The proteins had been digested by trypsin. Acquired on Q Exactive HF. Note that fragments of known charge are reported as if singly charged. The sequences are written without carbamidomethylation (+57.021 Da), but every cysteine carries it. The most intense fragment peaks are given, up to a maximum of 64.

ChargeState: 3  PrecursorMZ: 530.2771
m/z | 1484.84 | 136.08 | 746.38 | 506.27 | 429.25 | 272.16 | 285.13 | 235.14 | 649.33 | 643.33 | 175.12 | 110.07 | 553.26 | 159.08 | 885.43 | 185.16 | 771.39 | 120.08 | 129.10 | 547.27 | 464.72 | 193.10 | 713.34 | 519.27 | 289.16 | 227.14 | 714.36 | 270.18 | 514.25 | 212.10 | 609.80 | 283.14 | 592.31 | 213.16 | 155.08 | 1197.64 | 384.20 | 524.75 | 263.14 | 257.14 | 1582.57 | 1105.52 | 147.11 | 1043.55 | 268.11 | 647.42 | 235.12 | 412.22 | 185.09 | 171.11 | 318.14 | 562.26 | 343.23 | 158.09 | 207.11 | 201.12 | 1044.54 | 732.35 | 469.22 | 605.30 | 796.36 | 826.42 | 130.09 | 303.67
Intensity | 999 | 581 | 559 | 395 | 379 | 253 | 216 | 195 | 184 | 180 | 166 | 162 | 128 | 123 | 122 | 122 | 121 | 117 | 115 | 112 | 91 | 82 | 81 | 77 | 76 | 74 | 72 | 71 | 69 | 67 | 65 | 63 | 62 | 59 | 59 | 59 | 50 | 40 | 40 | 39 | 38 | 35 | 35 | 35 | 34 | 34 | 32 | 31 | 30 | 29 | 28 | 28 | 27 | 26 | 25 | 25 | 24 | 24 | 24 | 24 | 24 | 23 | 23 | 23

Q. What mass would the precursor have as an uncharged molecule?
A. Multiplying (m/z − 1.00728) by 3 gives a neutral mass of 1587.809 Da.

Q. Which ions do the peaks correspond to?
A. 175.12 = y1+ +R; 506.27 = y4+ +PFS; 643.33 = y5+ +H; 714.36 = y6+ +A; 771.39 = y7+ +G; 885.43 = y8+ +N; 524.75 = y9++ +Y; 1105.52 = y10+ +G; 553.26 = y10++; 609.80 = y11++ +L; 159.08 = b2+ +TG; 272.16 = b3+ +L; 158.09 = y1-NH3+; 270.18 = internal GLV; 469.22 = internal HPFS; 110.07 = immonium H; 120.08 = immonium F; 136.08 = immonium Y

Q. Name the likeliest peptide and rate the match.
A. TGLVLGYNGAHPFSR
Confidence in the match: 99%
Competing matches: none found